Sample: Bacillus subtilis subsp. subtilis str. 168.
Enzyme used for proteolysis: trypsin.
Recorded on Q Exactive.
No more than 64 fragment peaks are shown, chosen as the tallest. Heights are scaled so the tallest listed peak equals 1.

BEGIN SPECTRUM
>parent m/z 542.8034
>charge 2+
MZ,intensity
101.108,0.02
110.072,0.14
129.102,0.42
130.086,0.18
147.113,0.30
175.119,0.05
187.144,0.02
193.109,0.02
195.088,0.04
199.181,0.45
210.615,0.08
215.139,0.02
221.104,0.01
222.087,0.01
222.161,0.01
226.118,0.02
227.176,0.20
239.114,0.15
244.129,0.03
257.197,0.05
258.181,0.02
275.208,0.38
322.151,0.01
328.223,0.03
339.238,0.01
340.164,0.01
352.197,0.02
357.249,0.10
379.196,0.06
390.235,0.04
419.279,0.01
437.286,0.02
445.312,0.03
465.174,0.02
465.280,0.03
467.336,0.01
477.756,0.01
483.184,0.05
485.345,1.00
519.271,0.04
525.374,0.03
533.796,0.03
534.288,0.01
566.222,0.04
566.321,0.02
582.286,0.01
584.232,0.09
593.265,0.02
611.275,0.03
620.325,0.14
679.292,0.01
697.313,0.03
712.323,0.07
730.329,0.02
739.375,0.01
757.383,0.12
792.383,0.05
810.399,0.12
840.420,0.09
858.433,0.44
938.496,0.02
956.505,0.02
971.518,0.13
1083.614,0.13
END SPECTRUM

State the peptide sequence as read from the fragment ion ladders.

The uncharged mass of the precursor at m/z 542.8034 (2+) is 1083.592 Da.

We read the y series from the C-terminus, starting from water plus a proton (19.018):
y1 147.113: +128.095 = K
y2 275.208: +128.095 = K
y3 390.235: +115.027 = D
y5 620.325: +230.090 = tentatively E + T, or M + V, order unknown
y6 757.383: +137.058 = H
y7 858.433: +101.050 = T
y8 971.518: +113.085 = L/I
Step from the last y ion to MH+: 113.08 = L/I

b fragments, read from the N-terminus, starting with one proton (1.007):
b2 227.176: +226.169 = possibly L/I + L/I
b3 328.223: +101.047 = T
b4 465.280: +137.057 = H
b ion 810.399: +345.119 = a gap, left open
b ion 938.496: +128.097 = K
Subtracting water and the last b ion from MH+: 128.09 = K

These steps get as far as LLTH(230.090 Da)DKK, leaving the gaps open. Any L could be I.

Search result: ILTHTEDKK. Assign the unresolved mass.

- TE: calculated 230.090, observed 230.090
Total: 1083.592 Da calculated, 1083.592 Da from the precursor.

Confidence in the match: 0.99
Matched peaks:
| m/z | ion |
|---|---|
| 199.181 | a2 |
| 858.433 | y7 |
| 129.102 | y1-H2O |
| 275.208 | y2 |
| 147.113 | y1 |
| 227.176 | b2 |
| 130.086 | y1-NH3 |
| 239.114 | internal TH |
| 110.072 | imm(H) |
| 620.325 | y5 |
| 971.518 | y8 |
| 810.399 | b7 |
| 757.383 | y6 |
| 840.420 | y7-H2O |
| 379.196 | y6++ |
| 483.184 | internal HTED |
| 257.197 | y2-H2O |
| 792.383 | b7-H2O |
| 390.235 | y3 |
| 244.129 | internal DK |
| 533.796 | parent-H2O++ |
| 465.280 | b4 |
| 328.223 | b3 |
| 258.181 | y2-NH3 |
| 437.286 | a4 |
| 215.139 | internal LT |
| 187.144 | internal LT-CO |
| 938.496 | b8 |
| 101.108 | imm(K) |
| 352.197 | internal LTH |
| 221.104 | internal TH-H2O |
| 340.164 | internal THT |
| 322.151 | internal THT-H2O |
| 739.375 | y6-H2O |
| 534.288 | parent-NH3++ |